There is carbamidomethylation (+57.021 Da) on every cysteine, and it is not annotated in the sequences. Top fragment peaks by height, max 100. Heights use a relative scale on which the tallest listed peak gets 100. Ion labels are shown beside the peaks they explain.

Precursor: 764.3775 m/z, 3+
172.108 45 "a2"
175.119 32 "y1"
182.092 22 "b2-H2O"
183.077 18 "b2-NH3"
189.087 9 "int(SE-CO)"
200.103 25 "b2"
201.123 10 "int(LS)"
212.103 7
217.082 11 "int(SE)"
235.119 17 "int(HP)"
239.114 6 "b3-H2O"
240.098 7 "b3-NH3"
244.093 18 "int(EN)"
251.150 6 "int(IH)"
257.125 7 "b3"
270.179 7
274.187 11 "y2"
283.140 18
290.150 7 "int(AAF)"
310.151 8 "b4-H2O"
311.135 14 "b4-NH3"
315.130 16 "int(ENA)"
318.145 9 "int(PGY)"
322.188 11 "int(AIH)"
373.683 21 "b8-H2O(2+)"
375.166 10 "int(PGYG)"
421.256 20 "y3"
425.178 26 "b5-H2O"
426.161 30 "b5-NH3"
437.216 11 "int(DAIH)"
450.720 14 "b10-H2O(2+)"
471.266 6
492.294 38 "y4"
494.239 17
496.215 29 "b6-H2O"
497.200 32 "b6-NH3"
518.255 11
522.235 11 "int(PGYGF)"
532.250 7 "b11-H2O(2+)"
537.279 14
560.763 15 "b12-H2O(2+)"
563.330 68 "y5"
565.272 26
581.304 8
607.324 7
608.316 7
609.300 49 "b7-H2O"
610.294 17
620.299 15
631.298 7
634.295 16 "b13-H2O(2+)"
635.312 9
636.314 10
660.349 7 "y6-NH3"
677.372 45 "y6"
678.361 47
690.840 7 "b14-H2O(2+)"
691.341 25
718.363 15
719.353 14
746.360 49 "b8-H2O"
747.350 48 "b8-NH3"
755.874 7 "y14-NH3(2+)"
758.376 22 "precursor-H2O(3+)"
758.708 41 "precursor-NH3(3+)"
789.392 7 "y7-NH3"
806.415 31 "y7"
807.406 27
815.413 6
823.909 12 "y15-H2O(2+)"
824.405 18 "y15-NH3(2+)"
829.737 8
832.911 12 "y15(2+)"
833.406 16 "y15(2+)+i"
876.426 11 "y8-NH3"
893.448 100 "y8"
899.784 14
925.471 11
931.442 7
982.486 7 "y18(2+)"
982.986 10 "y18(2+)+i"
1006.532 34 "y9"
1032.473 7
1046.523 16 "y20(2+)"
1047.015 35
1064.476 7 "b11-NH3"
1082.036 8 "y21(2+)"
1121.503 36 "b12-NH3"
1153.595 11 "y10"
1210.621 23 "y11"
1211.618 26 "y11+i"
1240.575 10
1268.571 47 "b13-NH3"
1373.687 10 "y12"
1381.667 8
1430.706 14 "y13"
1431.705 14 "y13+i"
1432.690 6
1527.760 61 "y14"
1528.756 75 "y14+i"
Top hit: QAGADAIHPGYGFLSENAAFVR, 0.99
Modified residues: none
Monoisotopic mass: 2290.1131 Da
Precursor error: -1.1 ppm
Matched intensity: 78%
Bond coverage: 19 of 21
Source protein: Propionyl-CoA carboxylase, alpha subunit (pccA, Q1DDA2)
Location: 74-95
Taxon: Myxococcus xanthus

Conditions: The sample under study is from Myxococcus xanthus DK 1622. Experimental condition: strain: DK1622 derivative. The protease used was trypsin. Measured on Q Exactive.